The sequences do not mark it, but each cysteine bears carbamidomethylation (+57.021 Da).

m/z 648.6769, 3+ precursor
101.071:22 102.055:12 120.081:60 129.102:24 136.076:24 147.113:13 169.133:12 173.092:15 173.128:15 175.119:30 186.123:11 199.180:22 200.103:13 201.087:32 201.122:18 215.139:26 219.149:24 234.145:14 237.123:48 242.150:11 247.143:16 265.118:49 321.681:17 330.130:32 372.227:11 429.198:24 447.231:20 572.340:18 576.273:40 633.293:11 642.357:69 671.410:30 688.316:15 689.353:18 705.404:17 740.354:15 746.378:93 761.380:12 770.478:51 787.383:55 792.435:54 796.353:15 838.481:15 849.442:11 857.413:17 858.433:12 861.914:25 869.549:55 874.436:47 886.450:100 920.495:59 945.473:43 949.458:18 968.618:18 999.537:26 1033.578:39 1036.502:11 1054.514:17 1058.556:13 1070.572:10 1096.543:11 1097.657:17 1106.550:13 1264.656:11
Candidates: {"KLDDTDVVIAQGIENSAR": "90%"}
Molecular formula: C81H138N24O31
Bond coverage: 10 of 17
Peak annotations: 101.071 imm(Q) | 102.055 imm(E) | 175.119 y1+ | 447.231 y4+ | 576.273 y5+ | 688.316 b6+ | 689.353 y6+ | 746.378 y7+ | 787.383 b7+ | 857.413 y8-NH3+ | 874.436 y8+ | 886.450 b8+ | 945.473 y9+ | 999.537 b9+ | 1058.556 y10+ | 1070.572 b10+
Likely interfering peptide: VFTFGKPAEEPVPAAVER [z=3] - 247.143 b2+ | 642.357 y6+ | 838.481 y8+ | 1106.550 b10+ | 1264.656 y12+

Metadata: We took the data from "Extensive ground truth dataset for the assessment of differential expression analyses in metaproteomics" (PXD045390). Protease for the digest: trypsin. Acquisition: HCD on Orbitrap Exploris 480.